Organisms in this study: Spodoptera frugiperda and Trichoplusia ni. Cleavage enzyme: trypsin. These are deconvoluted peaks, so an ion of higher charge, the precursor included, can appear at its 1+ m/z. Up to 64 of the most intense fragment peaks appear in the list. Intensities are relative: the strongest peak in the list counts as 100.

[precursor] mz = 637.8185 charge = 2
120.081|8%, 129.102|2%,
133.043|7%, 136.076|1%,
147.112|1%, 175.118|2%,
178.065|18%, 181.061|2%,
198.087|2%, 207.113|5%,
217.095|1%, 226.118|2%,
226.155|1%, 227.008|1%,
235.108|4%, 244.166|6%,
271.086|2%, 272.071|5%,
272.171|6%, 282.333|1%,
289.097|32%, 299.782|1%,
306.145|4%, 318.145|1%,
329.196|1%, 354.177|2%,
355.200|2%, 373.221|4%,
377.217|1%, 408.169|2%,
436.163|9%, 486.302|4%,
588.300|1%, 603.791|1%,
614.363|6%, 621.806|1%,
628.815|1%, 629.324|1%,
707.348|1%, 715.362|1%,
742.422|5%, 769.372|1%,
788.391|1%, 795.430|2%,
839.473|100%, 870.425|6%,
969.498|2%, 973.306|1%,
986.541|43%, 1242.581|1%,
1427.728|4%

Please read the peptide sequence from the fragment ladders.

From precursor m/z 637.8185 and charge 2+, the neutral mass comes to 1273.622 Da.

y series, C-terminal end first, starting from the mass of water plus a proton (19.018):
y1 175.118: +156.100 = R
y2 272.171: +97.053 = P
y3 373.221: +101.050 = T
y4 486.302: +113.081 = L/I
y5 614.363: +128.061 = Q
y6 742.422: +128.059 = Q
y7 839.473: +97.051 = P
y8 986.541: +147.068 = F
Gap between the last y ion and the whole peptide (MH+): 288.09 = a gap consistent with C(+57.02) + Q

Reading from the N-terminal end, the b series starts at a proton (1.007):
b2 289.097: +288.090 = a gap consistent with C(+57.02) + Q
b3 436.163: +147.066 = F

What the steps support is [288.090 Da]FPQQLTPR; they leave the rest open. Each L may be isoleucine.

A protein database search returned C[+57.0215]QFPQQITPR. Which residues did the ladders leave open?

- C[+57.0215]Q: calculated 288.089, observed 288.090
Total: 1273.624 Da calculated, 1273.622 Da from the precursor.

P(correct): 99%
Explained peaks: 120.081 immonium F; 133.043 a1; 175.118 y1; 226.118 int(PQ); 271.086 b2-H2O; 272.071 b2-NH3; 272.171 y2; 289.097 b2; 354.177 int(PQQ); 373.221 y3; 408.169 a3; 436.163 b3; 486.302 y4; 614.363 y5; 628.815 p-H2O²⁺; 742.422 y6; 839.473 y7; 986.541 y8